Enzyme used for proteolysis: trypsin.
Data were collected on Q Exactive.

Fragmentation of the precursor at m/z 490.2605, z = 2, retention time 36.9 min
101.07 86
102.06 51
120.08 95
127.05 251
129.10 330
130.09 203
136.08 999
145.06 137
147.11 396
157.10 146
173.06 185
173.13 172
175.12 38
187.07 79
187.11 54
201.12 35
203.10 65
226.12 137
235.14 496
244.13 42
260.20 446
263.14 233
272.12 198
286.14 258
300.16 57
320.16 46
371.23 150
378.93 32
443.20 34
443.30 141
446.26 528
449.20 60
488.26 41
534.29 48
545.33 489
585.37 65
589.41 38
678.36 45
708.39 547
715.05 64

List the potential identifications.
GDVYVGELK [0.99]

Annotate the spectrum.
147.11 is y1, 260.20 is y2, 446.26 is y4, 545.33 is y5, 708.39 is y6, 173.06 is b2, 272.12 is b3, 129.10 is y1-18, 130.09 is y1-17, 371.23 is y3-18, 145.06 is a2, 244.13 is a3, 157.10 is int VG, 187.07 is int GE, 235.14 is int VY-28, 263.14 is int VY, 286.14 is int VGE, 300.16 is int GEL, 320.16 is int YVG, 449.20 is int YVGE, 102.06 is immonium E, 136.08 is immonium Y

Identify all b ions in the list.
b2 and b3.